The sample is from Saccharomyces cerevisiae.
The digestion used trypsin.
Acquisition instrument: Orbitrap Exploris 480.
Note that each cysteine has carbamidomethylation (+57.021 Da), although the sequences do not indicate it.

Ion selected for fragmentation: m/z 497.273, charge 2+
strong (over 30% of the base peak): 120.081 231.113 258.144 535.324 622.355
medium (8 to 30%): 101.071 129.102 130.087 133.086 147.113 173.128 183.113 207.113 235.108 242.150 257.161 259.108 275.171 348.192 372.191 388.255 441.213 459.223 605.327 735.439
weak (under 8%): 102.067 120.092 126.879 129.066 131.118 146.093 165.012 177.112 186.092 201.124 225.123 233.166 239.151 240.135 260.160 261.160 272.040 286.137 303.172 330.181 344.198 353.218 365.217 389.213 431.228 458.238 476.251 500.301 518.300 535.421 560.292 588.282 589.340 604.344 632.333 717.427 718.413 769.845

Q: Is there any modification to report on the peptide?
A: Yes. To be listed: cyclisation to pyroglutamate on the N-terminus.

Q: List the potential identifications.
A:
  [-17.0265]-QFLSFLQK - 0.99

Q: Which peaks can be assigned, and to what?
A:
| m/z | ion |
|---|---|
| 101.071 | imm Q |
| 120.081 | imm F |
| 129.102 | y1-H2O |
| 130.087 | y1-NH3 |
| 147.113 | y1 |
| 173.128 | int LS-CO |
| 183.113 | int LS-H2O |
| 201.124 | int LS |
| 207.113 | int SF-CO |
| 231.113 | a2 |
| 233.166 | int FL-CO |
| 235.108 | int SF |
| 242.150 | int LQ |
| 257.161 | y2-H2O |
| 258.144 | y2-NH3 |
| 259.108 | b2 |
| 261.160 | int FL |
| 275.171 | y2 |
| 330.181 | int FLS-H2O |
| 344.198 | a3 |
| 348.192 | int FLS |
| 372.191 | b3 |
| 388.255 | y3 |
| 431.228 | a4 |
| 441.213 | b4-H2O |
| 459.223 | b4 |
| 476.251 | int SFLQ |
| 518.300 | y4-NH3 |
| 535.324 | y4 |
| 588.282 | b5-H2O |
| 604.344 | y5-H2O |
| 605.327 | y5-NH3 |
| 622.355 | y5 |
| 717.427 | y6-H2O |
| 718.413 | y6-NH3 |
| 735.439 | y6 |

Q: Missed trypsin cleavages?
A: No missed sites.

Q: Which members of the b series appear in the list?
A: b2, b3 and b4.

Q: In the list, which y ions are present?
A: y1, y2, y3, y4, y5 and y6.